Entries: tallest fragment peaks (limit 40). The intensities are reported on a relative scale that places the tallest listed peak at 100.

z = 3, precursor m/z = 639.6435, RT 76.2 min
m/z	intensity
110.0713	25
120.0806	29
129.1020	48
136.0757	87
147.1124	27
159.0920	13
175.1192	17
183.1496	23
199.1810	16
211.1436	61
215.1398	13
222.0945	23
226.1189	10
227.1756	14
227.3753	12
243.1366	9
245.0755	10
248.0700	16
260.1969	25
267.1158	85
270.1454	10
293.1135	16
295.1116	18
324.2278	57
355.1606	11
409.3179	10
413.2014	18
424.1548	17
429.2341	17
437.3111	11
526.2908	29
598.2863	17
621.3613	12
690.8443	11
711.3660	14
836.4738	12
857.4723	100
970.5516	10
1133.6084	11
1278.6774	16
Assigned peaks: 129.10 (y1-H2O) | 136.08 (imm Y) | 147.11 (y1) | 183.15 (LP-CO internal) | 211.14 (LP internal) | 226.12 (PQ internal) | 248.07 (SC(+57.02) internal) | 260.20 (y2) | 267.12 (a2) | 293.11 (YE internal) | 295.11 (b2) | 355.16 (PQE internal) | 424.15 (b3) | 429.23 (y7 2+) | 598.29 (PQEKD internal) | 690.84 (y11 2+) | 711.37 (PQEKDL internal) | 857.47 (y7) | 970.55 (y8) | 1133.61 (y9)
Best candidate: MYELSC(+57.02)YLPQEKDLK (99%)
Modifications: carbamidomethylation on C6
Calculated mass: 1915.9060 Da
Matched intensity: 64%
Bond coverage: 8 of 14
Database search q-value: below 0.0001
From protein: Myoferlin (MYOF, Q9NZM1)
Taxon: Homo sapiens
Order not shown by the fragments: M1-Y2, S5-C6, P9-D13

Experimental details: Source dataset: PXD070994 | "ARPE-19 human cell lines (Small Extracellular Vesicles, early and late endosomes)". This one is from Homo sapiens. Recorded for this sample: strain: ARPE-19; material: late endosomes; genotype: wild type. Protein cleavage by trypsin. Acquisition instrument: Q Exactive HF.